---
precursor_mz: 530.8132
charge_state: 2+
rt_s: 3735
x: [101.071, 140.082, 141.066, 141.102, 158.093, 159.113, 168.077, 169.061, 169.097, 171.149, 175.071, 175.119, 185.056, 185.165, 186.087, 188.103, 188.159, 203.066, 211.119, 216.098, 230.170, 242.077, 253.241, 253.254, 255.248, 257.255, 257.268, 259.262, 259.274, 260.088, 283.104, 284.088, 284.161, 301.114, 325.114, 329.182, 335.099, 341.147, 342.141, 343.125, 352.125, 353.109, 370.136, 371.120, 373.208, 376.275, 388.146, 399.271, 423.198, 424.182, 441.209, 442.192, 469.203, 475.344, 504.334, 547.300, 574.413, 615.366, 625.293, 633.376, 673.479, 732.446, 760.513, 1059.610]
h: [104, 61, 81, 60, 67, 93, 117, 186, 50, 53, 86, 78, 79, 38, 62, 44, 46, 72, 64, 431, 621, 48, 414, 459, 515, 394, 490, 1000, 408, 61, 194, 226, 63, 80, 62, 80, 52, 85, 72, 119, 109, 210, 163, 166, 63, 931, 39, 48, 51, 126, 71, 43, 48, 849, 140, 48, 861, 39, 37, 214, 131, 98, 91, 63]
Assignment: QGDSVVVK[TMT6plex]
Certainty: 0.99
PTMs: a TMT 6/10/11-plex tag on K8
Error: -0.8 ppm
Cleavages seen: 6 of 7
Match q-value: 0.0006
Organism: Mytilus galloprovincialis
Neutral mass: 1059.612 Da
Stretches of unproven order: Q1-G2
Matched peaks: 376.275 = y1+ +K[TMT6plex], 475.344 = y2+ +V, 574.413 = y3+ +V, 673.479 = y4+ +V, 760.513 = y5+ +S, 186.087 = b2+ +QG, 301.114 = b3+ +D, 388.146 = b4+ +S, 168.077 = b2-H2O+, 169.061 = b2-NH3+, 283.104 = b3-H2O+, 284.088 = b3-NH3+, 370.136 = b4-H2O+, 371.120 = b4-NH3+, 469.203 = b5-H2O+, 101.071 = a1+, 158.093 = a2+, 242.077 = GDS-H2O internal, 260.088 = GDS internal, 230.170 = cleaved tag

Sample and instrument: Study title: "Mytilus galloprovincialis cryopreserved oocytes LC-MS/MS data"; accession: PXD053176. Biological source: Mytilus galloprovincialis. Experimental condition: material: oocytes; multiplexed conditions: seawater control, DMSO 1.5 M, ethylene glycol 1.5 M, each cryoprotectant with flash freezing or monitored slow freezing; fraction: 1. The digestion used trypsin. The mass spectrometer used for acquisition was LTQ Orbitrap Elite.